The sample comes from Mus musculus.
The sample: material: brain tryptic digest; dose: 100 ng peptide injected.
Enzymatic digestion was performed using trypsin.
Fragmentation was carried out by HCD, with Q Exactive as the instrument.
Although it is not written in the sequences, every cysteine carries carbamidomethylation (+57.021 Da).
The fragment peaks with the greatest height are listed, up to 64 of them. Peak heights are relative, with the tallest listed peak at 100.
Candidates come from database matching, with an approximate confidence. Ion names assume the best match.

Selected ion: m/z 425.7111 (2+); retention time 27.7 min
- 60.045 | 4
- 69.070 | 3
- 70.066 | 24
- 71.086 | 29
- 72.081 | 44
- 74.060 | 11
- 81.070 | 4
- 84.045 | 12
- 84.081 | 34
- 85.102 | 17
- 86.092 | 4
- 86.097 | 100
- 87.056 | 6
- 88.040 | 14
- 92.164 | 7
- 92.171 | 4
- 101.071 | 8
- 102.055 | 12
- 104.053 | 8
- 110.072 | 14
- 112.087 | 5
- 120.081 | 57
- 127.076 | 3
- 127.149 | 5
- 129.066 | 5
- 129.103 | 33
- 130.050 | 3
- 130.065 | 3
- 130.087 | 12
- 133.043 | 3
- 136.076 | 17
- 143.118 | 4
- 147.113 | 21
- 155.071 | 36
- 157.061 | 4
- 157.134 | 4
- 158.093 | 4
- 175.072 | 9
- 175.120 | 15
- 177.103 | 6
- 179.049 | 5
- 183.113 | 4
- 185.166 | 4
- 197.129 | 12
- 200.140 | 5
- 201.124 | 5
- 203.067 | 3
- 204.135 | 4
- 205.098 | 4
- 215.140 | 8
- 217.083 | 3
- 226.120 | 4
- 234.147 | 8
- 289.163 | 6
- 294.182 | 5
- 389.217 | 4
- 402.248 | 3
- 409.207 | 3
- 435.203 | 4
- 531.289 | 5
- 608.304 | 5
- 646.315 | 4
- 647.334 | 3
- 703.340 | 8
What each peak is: 175.120 [y1] | 289.163 [y3] | 402.248 [y4] | 531.289 [y5] | 646.315 [y6] | 703.340 [y7] | 205.098 [b2] | 158.093 [y1-NH3] | 177.103 [a2] | 84.045 [E-H2O immonium] | 86.097 [L/I immonium] | 88.040 [D immonium] | 102.055 [E immonium] | 112.087 [R-NH3 immonium] | 120.081 [F immonium]
Proposed sequence: FGDELGGR
ID confidence: near certain
Next best: nothing close
Modifications: none
Formula: C36H55N11O13
Calculated mass: 849.3981 Da
Precursor error: +11.2 ppm
Cleavages seen: 6 of 7
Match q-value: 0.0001
Organism: Mus musculus
Residues whose order the peaks leave open: none